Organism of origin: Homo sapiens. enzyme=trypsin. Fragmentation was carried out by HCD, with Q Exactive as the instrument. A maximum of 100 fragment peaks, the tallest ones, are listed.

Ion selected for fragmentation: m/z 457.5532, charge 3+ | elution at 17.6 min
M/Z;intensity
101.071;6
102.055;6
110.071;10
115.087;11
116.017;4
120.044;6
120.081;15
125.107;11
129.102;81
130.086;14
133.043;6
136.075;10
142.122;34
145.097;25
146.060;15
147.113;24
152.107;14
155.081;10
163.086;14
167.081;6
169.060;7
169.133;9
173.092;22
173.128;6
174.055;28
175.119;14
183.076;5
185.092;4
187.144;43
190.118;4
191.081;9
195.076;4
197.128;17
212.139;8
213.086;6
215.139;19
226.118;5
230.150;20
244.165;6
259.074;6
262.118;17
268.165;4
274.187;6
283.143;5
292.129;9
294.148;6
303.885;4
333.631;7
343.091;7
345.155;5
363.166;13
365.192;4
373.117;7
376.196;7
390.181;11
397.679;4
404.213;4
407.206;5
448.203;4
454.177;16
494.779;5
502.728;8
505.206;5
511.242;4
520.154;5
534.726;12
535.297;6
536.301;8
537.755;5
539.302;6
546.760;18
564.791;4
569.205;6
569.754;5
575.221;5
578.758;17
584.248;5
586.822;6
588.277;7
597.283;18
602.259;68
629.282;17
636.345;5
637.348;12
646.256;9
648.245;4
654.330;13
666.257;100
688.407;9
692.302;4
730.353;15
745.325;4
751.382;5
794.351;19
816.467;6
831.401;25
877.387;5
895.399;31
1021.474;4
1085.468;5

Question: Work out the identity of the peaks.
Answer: {"147.11": "y1 +K", "294.15": "y2 +M[Oxidation]", "454.18": "y3 +C[Carbamidomethyl]", "569.21": "y4 +D", "666.26": "y5 +P", "333.63": "y5 2+", "794.35": "y6 +K", "397.68": "y6 2+", "895.40": "y7 +T", "448.20": "y7 2+", "1085.47": "y8 +W[Trp->Kynurenin]", "578.76": "y9 2+ +A", "629.28": "y10 2+ +T", "215.14": "b2 +LT", "129.10": "y1-H2O", "130.09": "y1-NH3", "230.15": "y2-CH4SO", "390.18": "y3-CH4SO", "505.21": "y4-CH4SO", "602.26": "y5-CH4SO", "648.25": "y5-H2O", "730.35": "y6-CH4SO", "831.40": "y7-CH4SO", "877.39": "y7-H2O", "1021.47": "y8-CH4SO", "534.73": "y8-NH3 2+", "546.76": "y9-CH4SO 2+", "569.75": "y9-H2O 2+", "597.28": "y10-CH4SO 2+", "197.13": "b2-H2O", "268.17": "b3-H2O", "187.14": "a2", "345.16": "TAW[Trp->Kynurenin]-H2O internal", "363.17": "TAW[Trp->Kynurenin] internal", "373.12": "PDC[Carbamidomethyl] internal", "520.15": "PDC[Carbamidomethyl]M[Oxidation] internal", "133.04": "C(cam) immonium"}

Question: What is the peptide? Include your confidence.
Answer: LTAW[Trp->Kynurenin]TKPDC[Carbamidomethyl]M[Oxidation]K
Confidence: 90%

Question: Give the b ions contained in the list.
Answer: b2.

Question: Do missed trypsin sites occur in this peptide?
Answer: Zero missed sites.

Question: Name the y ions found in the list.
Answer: y1, y2, y3, y4, y5, y6, y7, y8, y9 and y10.

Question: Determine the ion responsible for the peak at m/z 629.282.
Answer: The peak at m/z 629.282 belongs to y10 2+, i.e. the last 10 residues (TAWTKPDCMK), charge 2+.